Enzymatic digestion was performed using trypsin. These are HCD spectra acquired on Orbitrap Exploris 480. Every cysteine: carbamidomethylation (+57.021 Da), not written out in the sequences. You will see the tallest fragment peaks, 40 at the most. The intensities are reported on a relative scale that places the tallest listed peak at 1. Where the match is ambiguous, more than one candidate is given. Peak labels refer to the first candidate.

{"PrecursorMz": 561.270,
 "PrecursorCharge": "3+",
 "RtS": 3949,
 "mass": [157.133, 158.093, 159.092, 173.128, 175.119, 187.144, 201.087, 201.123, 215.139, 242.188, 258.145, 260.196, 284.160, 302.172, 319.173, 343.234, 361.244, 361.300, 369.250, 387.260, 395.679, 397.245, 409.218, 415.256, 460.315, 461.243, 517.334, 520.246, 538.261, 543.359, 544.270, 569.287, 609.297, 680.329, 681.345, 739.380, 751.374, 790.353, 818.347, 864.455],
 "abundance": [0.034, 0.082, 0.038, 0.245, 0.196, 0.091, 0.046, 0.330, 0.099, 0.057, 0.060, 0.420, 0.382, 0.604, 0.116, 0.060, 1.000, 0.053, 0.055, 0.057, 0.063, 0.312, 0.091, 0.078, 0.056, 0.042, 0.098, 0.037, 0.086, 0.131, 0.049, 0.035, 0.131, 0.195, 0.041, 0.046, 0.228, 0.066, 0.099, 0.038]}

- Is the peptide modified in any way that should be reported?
  Yes. The peptide carries the following: oxidation on M2.

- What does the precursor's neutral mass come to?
  1680.788 Da, found by subtracting 1.00728 from the m/z and multiplying the difference by 3.

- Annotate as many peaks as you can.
  175.119: y1 +R; 409.218: y3 +YA; 538.261: y4 +E; 609.297: y5 +A; 680.329: y6 +A; 751.374: y7 +A; 864.455: y8 +L; 739.380: y13 2+; 818.347: b7; 158.093: y1-NH3; 520.246: y4-H2O; 790.353: a7; 369.250: internal LLAA

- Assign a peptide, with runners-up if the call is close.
  GM(+15.99)NDRDLLAAAEYAR, 99%

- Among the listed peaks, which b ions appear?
  b7.

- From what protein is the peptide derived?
  Soluble lytic murein transglycosylase (Rmet_0176, Q1LS14), residues 439 to 453.

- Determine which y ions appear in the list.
  y1, y3, y4, y5, y6, y7, y8 and y13.

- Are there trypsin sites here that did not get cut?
  1, namely after R5.